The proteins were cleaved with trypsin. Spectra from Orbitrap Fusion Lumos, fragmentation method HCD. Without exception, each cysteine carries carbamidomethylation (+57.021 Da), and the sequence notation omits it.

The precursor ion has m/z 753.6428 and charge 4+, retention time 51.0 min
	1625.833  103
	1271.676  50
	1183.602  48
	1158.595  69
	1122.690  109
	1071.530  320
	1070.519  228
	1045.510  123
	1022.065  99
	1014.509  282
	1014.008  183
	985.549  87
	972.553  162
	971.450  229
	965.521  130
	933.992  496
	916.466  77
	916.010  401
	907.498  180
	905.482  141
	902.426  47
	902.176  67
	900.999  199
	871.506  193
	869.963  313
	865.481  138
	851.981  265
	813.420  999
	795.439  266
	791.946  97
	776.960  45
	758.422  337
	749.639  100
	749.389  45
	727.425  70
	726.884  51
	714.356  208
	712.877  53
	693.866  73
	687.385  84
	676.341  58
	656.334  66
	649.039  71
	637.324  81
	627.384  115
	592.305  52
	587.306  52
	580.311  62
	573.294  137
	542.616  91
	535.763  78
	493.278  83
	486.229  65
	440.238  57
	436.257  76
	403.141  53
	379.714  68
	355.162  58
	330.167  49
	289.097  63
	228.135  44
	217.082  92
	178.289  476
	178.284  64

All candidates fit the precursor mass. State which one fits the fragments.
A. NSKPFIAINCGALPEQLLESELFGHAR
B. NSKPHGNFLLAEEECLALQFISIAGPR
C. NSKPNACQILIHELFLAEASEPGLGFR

Selected: A, NSKPFIAINCGALPEQLLESELFGHAR.

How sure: near certain
Ion assignments:
* 440.24 = y4
* 587.31 = y5
* 916.47 = y8
* 1045.51 = y9
* 1158.60 = y10
* 1271.68 = y11
* 1625.83 = y14
* 813.42 = y14++
* 542.62 = y14+++
* 869.96 = y15++
* 580.31 = y15+++
* 905.48 = y16++
* 933.99 = y17++
* 1014.01 = y18++
* 676.34 = y18+++
* 714.36 = y19+++
* 687.39 = b6
* 758.42 = b7
* 379.71 = b7++
* 871.51 = b8
* 436.26 = b8++
* 985.55 = b9
* 493.28 = b9++
* 573.29 = b10++
* 637.32 = b12++
* 693.87 = b13++
* 749.39 = precursor-NH3++++
* 217.08 = int ES
* 228.14 = int IN
* 289.10 = int CGA
* 330.17 = int LES
* 355.16 = int PEQ
* 403.14 = int NCGA
* 749.64 = precursor-NH3++++ isotope
* 1014.51 = y18++ isotope